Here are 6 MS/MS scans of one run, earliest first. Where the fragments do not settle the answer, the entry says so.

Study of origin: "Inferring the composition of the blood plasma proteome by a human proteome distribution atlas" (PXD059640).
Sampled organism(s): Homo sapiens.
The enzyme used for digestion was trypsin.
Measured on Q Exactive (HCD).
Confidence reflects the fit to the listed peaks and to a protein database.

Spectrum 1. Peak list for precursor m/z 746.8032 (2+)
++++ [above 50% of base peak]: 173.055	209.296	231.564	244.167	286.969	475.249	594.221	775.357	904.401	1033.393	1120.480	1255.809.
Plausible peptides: {"GDEASEEGQN(+0.98)GSSPK": 0.90}
Mass error: -2.9 ppm
Explained peaks: 173.055 -> b2+, 244.167 -> y2+, 475.249 -> y5+, 775.357 -> y8+, 904.401 -> y9+, 1120.480 -> y11+

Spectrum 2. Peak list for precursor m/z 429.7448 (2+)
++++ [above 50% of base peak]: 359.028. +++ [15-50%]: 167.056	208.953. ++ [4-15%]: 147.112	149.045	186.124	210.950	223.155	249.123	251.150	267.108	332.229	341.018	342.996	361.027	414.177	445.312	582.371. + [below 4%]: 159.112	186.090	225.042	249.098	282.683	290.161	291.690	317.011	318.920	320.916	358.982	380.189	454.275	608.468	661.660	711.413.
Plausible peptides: {"FEHIGKK": 0.98}
Mass error: -1.0 ppm
Explained peaks: 147.112 -> y1+, 249.123 -> a2+, 291.690 -> y5++, 332.229 -> y3+, 414.177 -> b3+, 445.312 -> y4+, 582.371 -> y5+, 711.413 -> y6+

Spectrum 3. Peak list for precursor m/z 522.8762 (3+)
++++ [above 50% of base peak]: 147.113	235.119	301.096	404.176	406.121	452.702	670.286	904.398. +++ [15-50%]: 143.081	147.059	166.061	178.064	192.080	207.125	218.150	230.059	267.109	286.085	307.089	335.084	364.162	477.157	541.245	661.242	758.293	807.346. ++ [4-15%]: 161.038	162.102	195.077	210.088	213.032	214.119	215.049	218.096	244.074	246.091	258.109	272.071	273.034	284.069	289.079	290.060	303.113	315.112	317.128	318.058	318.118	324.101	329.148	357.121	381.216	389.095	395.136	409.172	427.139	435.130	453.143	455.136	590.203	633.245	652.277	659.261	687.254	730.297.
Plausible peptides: {"C(+57.02)C(+71.04)AAADPHEC(+57.02)YAK": 0.75, "other": 0.25}
Explained peaks: 143.081 -> int. AA, 147.113 -> y1+, 207.125 -> int. PH-CO, 214.119 -> int. AAA, 218.096 -> int. C(+71.04)A-CO, 218.150 -> y2+, 235.119 -> int. PH, 246.091 -> int. C(+71.04)A, 258.109 -> int. AAD, 267.109 -> int. HE, 307.089 -> a2+, 317.128 -> int. C(+71.04)AA, 324.101 -> int. C(+57.02)Y, 329.148 -> int. AAAD, 335.084 -> b2+, 364.162 -> int. PHE, 381.216 -> y3+, 395.136 -> int. C(+57.02)YA, 404.176 -> y6++, 406.121 -> b3+, 427.139 -> int. HEC(+57.02), 435.130 -> int. EC(+57.02)Y-H2O, 452.702 -> y7++, 453.143 -> int. EC(+57.02)Y, 477.157 -> b4+, 541.245 -> y4+, 590.203 -> int. HEC(+57.02)Y, 652.277 -> y5-H2O+, 670.286 -> y5+, 687.254 -> int. PHEC(+57.02)Y, 758.293 -> int. PHEC(+57.02)YA, 807.346 -> y6+, 904.398 -> y7+

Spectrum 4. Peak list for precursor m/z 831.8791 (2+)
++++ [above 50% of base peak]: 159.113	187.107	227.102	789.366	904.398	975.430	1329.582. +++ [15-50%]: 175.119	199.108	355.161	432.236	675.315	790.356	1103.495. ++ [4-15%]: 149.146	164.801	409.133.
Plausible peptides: {"SVFPEQAN(+0.98)NNEWAR": 0.65, "SVFPEQANN(+0.98)NEWAR": 0.30}
The peaks do not settle the modification site.
Explained peaks (first sequence): 159.113 -> a2+, 175.119 -> y1+, 187.107 -> b2+, 199.108 -> int. PE-CO, 227.102 -> int. PE, 355.161 -> int. PEQ, 432.236 -> y3+, 675.315 -> y5+, 789.366 -> y6+, 904.398 -> y7+, 975.430 -> y8+, 1103.495 -> y9+, 1329.582 -> y11+

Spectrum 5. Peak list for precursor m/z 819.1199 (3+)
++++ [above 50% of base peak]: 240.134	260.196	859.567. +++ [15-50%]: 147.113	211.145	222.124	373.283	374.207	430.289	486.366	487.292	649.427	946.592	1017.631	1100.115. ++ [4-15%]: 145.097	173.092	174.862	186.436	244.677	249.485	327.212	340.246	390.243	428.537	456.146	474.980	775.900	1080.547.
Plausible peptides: {"EKDN(+0.98)GIRPPSLETASPLYLLLK": 0.90}
Mass error: +0.4 ppm
Explained peaks: 145.097 -> int. TA-CO, 147.113 -> y1+, 173.092 -> int. TA, 211.145 -> int. PL, 240.134 -> b2-H2O+, 260.196 -> y2+, 327.212 -> int. GIR, 373.283 -> y3+, 374.207 -> int. PLY, 430.289 -> y7++, 486.366 -> y4+, 487.292 -> int. PLYL, 649.427 -> y5+, 859.567 -> y7+, 946.592 -> y8+, 1017.631 -> y9+

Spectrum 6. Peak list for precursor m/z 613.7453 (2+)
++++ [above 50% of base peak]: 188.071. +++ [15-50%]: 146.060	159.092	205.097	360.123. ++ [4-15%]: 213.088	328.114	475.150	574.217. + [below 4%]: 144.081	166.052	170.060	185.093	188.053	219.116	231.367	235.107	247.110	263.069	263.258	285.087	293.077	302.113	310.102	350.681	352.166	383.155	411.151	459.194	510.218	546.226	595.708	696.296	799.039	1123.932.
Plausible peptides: {"DPDM(+15.99)VWDFW": 0.99}
Mass error: +0.8 ppm
Explained peaks: 159.092 -> Imm-W, 185.093 -> a2+, 205.097 -> y1+, 213.088 -> b2+, 310.102 -> b3-H2O+, 328.114 -> b3+, 352.166 -> y2+, 360.123 -> int. PDM(+15.99), 411.151 -> b4-CH4SO+, 459.194 -> int. PDM(+15.99)V, 475.150 -> b4+, 510.218 -> b5-CH4SO+, 546.226 -> a5+, 574.217 -> b5+, 696.296 -> b6-CH4SO+